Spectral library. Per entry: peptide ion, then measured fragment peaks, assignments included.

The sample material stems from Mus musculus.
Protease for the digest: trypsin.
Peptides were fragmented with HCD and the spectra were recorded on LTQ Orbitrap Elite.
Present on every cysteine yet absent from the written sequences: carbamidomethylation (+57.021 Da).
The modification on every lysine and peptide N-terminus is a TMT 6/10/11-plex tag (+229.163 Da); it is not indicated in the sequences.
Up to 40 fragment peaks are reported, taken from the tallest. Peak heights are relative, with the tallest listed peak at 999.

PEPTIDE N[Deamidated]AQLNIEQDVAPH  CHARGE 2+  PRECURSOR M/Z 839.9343
moz: 110.071 | abundance: 271 | label: imm. H; moz: 136.076 | abundance: 67; moz: 156.077 | abundance: 999 | label: y1; moz: 166.061 | abundance: 91
moz: 175.119 | abundance: 149; moz: 178.201 | abundance: 289; moz: 178.221 | abundance: 544; moz: 228.133 | abundance: 64 | label: int(LN)
moz: 230.170 | abundance: 468 | label: cleaved tag; moz: 235.119 | abundance: 682 | label: y2-H2O; moz: 240.098 | abundance: 87; moz: 244.093 | abundance: 94 | label: int(QD)
moz: 248.180 | abundance: 157; moz: 253.129 | abundance: 536 | label: y2; moz: 270.113 | abundance: 59; moz: 273.212 | abundance: 191
moz: 318.289 | abundance: 62; moz: 324.165 | abundance: 87 | label: y3; moz: 345.198 | abundance: 664 | label: b1; moz: 362.594 | abundance: 65
moz: 376.278 | abundance: 242; moz: 416.234 | abundance: 131 | label: b2; moz: 462.324 | abundance: 81; moz: 476.856 | abundance: 69
moz: 544.293 | abundance: 388 | label: b3; moz: 629.382 | abundance: 110 | label: a4; moz: 657.378 | abundance: 220 | label: b4; moz: 675.176 | abundance: 59
moz: 743.423 | abundance: 79 | label: a5; moz: 771.421 | abundance: 673 | label: b5; moz: 772.405 | abundance: 90; moz: 782.760 | abundance: 63
moz: 856.498 | abundance: 61; moz: 879.442 | abundance: 64; moz: 884.500 | abundance: 162 | label: b6; moz: 1013.549 | abundance: 158 | label: b7
moz: 1018.994 | abundance: 64; moz: 1157.254 | abundance: 66; moz: 1190.031 | abundance: 59; moz: 1256.626 | abundance: 239 | label: b9
Estimated probability: 0.99

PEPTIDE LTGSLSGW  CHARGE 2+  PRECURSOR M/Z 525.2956
moz: 110.072 | abundance: 37; moz: 120.081 | abundance: 35; moz: 132.081 | abundance: 105; moz: 146.060 | abundance: 80
moz: 159.092 | abundance: 317 | label: imm. W; moz: 178.215 | abundance: 84; moz: 187.087 | abundance: 50 | label: y1-H2O; moz: 188.071 | abundance: 999
moz: 205.098 | abundance: 402 | label: y1; moz: 216.114 | abundance: 135; moz: 230.170 | abundance: 303 | label: cleaved tag; moz: 244.108 | abundance: 74 | label: y2-H2O
moz: 248.181 | abundance: 27; moz: 256.165 | abundance: 31; moz: 262.119 | abundance: 247 | label: y2; moz: 268.137 | abundance: 26
moz: 315.259 | abundance: 135 | label: a1; moz: 329.239 | abundance: 25; moz: 343.254 | abundance: 243 | label: b1; moz: 376.276 | abundance: 70
moz: 400.273 | abundance: 23; moz: 442.324 | abundance: 23; moz: 444.302 | abundance: 116 | label: b2; moz: 473.329 | abundance: 24 | label: a3
moz: 501.324 | abundance: 188 | label: b3; moz: 528.331 | abundance: 32; moz: 543.366 | abundance: 22; moz: 560.361 | abundance: 264 | label: a4
moz: 570.347 | abundance: 133 | label: b4-H2O; moz: 588.356 | abundance: 696 | label: b4; moz: 655.433 | abundance: 31; moz: 673.446 | abundance: 199 | label: a5
moz: 683.435 | abundance: 52 | label: b5-H2O; moz: 701.440 | abundance: 187 | label: b5; moz: 755.453 | abundance: 34; moz: 760.477 | abundance: 85 | label: a6
moz: 770.464 | abundance: 47 | label: b6-H2O; moz: 788.471 | abundance: 146 | label: b6; moz: 827.487 | abundance: 39 | label: b7-H2O; moz: 845.493 | abundance: 75 | label: b7
Estimated probability: 0.99

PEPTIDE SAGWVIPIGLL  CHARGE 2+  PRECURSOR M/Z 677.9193
moz: 110.071 | abundance: 39; moz: 120.080 | abundance: 54; moz: 132.101 | abundance: 36 | label: y1; moz: 143.118 | abundance: 129 | label: int(IG-CO)
moz: 171.112 | abundance: 70 | label: int(IG); moz: 178.200 | abundance: 83; moz: 178.220 | abundance: 306; moz: 183.149 | abundance: 586 | label: int(IP-CO)
moz: 187.143 | abundance: 69; moz: 211.144 | abundance: 229 | label: int(IP); moz: 217.853 | abundance: 32; moz: 230.171 | abundance: 163 | label: cleaved tag
moz: 245.185 | abundance: 41 | label: y2; moz: 268.166 | abundance: 486 | label: int(PIG); moz: 317.199 | abundance: 62 | label: b1; moz: 353.256 | abundance: 135
moz: 381.249 | abundance: 87 | label: int(IPIG); moz: 388.237 | abundance: 67 | label: b2; moz: 393.235 | abundance: 39; moz: 445.262 | abundance: 281 | label: b3
moz: 492.300 | abundance: 62; moz: 512.345 | abundance: 50 | label: y5; moz: 593.345 | abundance: 34; moz: 601.351 | abundance: 57
moz: 603.344 | abundance: 353 | label: a4; moz: 621.344 | abundance: 135; moz: 630.337 | abundance: 32; moz: 631.340 | abundance: 876 | label: b4
moz: 702.415 | abundance: 148 | label: a5; moz: 721.409 | abundance: 57; moz: 729.416 | abundance: 40; moz: 730.409 | abundance: 999 | label: b5
moz: 749.404 | abundance: 214; moz: 815.486 | abundance: 45; moz: 834.488 | abundance: 36; moz: 843.492 | abundance: 354 | label: b6
moz: 862.484 | abundance: 103; moz: 880.971 | abundance: 42; moz: 973.539 | abundance: 32; moz: 1262.470 | abundance: 33
Estimated probability: 0.99

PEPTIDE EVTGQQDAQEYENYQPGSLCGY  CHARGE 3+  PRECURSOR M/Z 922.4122
moz: 101.071 | abundance: 130 | label: imm. Q; moz: 133.043 | abundance: 330 | label: imm. C(cam); moz: 136.076 | abundance: 999 | label: imm. Y; moz: 155.081 | abundance: 322 | label: int(PG)
moz: 178.215 | abundance: 300; moz: 182.081 | abundance: 254 | label: y1; moz: 193.097 | abundance: 112; moz: 218.059 | abundance: 275 | label: int(CG)
moz: 224.103 | abundance: 339 | label: int(PGS-H2O); moz: 226.082 | abundance: 122; moz: 227.066 | abundance: 117; moz: 230.170 | abundance: 202 | label: cleaved tag
moz: 240.098 | abundance: 115 | label: int(QE-H2O); moz: 242.113 | abundance: 542 | label: int(PGS); moz: 244.092 | abundance: 240 | label: int(QD); moz: 247.107 | abundance: 129
moz: 258.108 | abundance: 135 | label: int(QE); moz: 265.119 | abundance: 185 | label: int(EY-CO); moz: 293.113 | abundance: 179 | label: int(EY); moz: 309.192 | abundance: 120
moz: 327.202 | abundance: 200; moz: 331.217 | abundance: 111 | label: a1; moz: 337.187 | abundance: 127; moz: 344.125 | abundance: 129
moz: 359.212 | abundance: 534 | label: b1; moz: 399.133 | abundance: 210 | label: y3; moz: 407.157 | abundance: 127 | label: int(YEN); moz: 430.287 | abundance: 149 | label: a2
moz: 458.280 | abundance: 477 | label: b2; moz: 541.320 | abundance: 116 | label: b3-H2O; moz: 559.329 | abundance: 684 | label: b3; moz: 616.352 | abundance: 335 | label: b4
moz: 633.379 | abundance: 228; moz: 716.414 | abundance: 221 | label: a5; moz: 744.410 | abundance: 701 | label: b5; moz: 753.324 | abundance: 155 | label: y7
moz: 872.471 | abundance: 199 | label: b6; moz: 987.494 | abundance: 649 | label: b7; moz: 1058.534 | abundance: 272 | label: b8; moz: 1186.580 | abundance: 150 | label: b9
Estimated probability: 0.99

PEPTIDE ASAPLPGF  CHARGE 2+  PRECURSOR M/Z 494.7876
moz: 110.071 | abundance: 89; moz: 120.081 | abundance: 236 | label: imm. F; moz: 136.075 | abundance: 115; moz: 155.082 | abundance: 363 | label: int(PG)
moz: 159.092 | abundance: 45; moz: 166.086 | abundance: 66 | label: y1; moz: 178.217 | abundance: 270; moz: 183.150 | abundance: 52
moz: 223.109 | abundance: 98 | label: y2; moz: 230.171 | abundance: 493 | label: cleaved tag; moz: 248.180 | abundance: 80; moz: 273.212 | abundance: 127 | label: a1
moz: 301.208 | abundance: 190 | label: b1; moz: 301.246 | abundance: 45; moz: 320.159 | abundance: 389 | label: y3; moz: 330.236 | abundance: 50
moz: 343.253 | abundance: 52; moz: 360.246 | abundance: 105 | label: a2; moz: 367.231 | abundance: 72; moz: 376.275 | abundance: 226
moz: 388.239 | abundance: 370 | label: b2; moz: 413.274 | abundance: 45; moz: 416.272 | abundance: 69; moz: 431.282 | abundance: 300 | label: a3
moz: 441.266 | abundance: 87 | label: b3-H2O; moz: 459.276 | abundance: 999 | label: b3; moz: 532.280 | abundance: 73; moz: 546.387 | abundance: 57
moz: 556.331 | abundance: 333 | label: b4; moz: 591.331 | abundance: 65; moz: 641.419 | abundance: 314 | label: a5; moz: 643.428 | abundance: 57
moz: 644.370 | abundance: 56; moz: 645.360 | abundance: 48; moz: 646.359 | abundance: 55; moz: 669.414 | abundance: 230 | label: b5
moz: 706.153 | abundance: 44; moz: 714.406 | abundance: 51; moz: 719.402 | abundance: 86; moz: 790.449 | abundance: 55
Estimated probability: 0.99